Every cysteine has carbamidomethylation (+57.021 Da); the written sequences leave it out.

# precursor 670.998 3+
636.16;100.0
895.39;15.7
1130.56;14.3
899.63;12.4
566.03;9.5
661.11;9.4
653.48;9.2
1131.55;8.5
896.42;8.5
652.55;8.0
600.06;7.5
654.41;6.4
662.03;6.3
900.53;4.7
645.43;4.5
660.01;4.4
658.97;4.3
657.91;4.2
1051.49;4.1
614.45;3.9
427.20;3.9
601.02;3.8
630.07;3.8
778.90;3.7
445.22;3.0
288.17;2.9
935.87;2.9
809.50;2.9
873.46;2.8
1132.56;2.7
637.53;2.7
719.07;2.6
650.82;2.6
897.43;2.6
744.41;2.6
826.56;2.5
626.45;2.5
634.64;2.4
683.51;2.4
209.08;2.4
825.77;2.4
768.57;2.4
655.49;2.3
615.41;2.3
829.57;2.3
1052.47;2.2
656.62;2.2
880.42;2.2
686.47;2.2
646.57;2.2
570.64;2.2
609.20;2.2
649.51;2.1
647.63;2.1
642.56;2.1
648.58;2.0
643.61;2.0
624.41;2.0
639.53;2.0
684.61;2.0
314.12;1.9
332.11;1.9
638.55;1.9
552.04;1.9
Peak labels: 609.20 (y5) | 809.50 (y7) | 826.56 (y15++) | 899.63 (y16++) | 645.43 (b6) | 566.03 (b10++) | 637.53 (b12++) | 646.57 (b6 13C)
Assignment: VIFDVAHN(deam)PHAAEYLTGR [moderate]; or VIFDVAHNPHAAEYLTGR via the M+1 peak [very low]
A deamidated peptide is hard to tell from a heavier isotope of the unmodified one.
Precursor neutral mass: 2009.972 Da

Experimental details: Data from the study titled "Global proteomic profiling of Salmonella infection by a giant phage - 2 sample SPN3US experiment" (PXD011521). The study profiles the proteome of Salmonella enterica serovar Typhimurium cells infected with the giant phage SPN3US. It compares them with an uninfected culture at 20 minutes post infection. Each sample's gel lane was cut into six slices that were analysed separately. Protein digestion was performed with trypsin. The measurements were made on LTQ Orbitrap Velos. Fragments were measured at unit resolution, so match them within 0.5 m/z.